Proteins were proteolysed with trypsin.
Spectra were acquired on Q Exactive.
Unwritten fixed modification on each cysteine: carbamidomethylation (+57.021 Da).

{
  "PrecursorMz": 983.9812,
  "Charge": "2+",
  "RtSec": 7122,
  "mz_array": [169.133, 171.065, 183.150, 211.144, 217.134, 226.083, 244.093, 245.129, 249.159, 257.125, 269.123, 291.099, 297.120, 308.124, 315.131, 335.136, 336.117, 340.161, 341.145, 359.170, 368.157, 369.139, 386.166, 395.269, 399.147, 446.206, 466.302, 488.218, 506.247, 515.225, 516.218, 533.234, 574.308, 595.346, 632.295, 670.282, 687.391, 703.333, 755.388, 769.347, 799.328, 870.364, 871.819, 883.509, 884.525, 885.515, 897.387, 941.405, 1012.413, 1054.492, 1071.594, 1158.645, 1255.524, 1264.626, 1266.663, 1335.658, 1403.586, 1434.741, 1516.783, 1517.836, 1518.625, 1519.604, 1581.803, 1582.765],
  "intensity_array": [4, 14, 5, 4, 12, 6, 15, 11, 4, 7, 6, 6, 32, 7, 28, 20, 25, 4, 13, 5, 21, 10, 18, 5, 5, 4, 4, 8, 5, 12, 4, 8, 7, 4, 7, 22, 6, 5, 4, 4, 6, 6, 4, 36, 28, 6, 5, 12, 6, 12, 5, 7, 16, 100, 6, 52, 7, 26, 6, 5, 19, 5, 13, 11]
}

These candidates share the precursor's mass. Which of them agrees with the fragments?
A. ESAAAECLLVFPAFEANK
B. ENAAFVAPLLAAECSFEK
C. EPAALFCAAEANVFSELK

(B)
For the b and y ions, the match counts are 0 for A, 15 for B and 0 for C.

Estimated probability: 99%
Peak identities: int(PL-CO) (183.150), int(PL) (211.144), b2-H2O (226.083), b2 (244.093), int(NAA) (257.125), b3-H2O (297.120), b3 (315.131), b4-H2O (368.157), b4-NH3 (369.139), b4 (386.166), int(PLLAA) (466.302), b5-H2O (515.225), b5-NH3 (516.218), b5 (533.234), int(PLLAAE) (595.346), b6 (632.295), y5 (670.282), b7 (703.333), y6 (799.328), y7 (870.364), y8 (941.405), y9 (1054.492), y11 (1264.626), y12 (1335.658), y13 (1434.741), y14 (1581.803)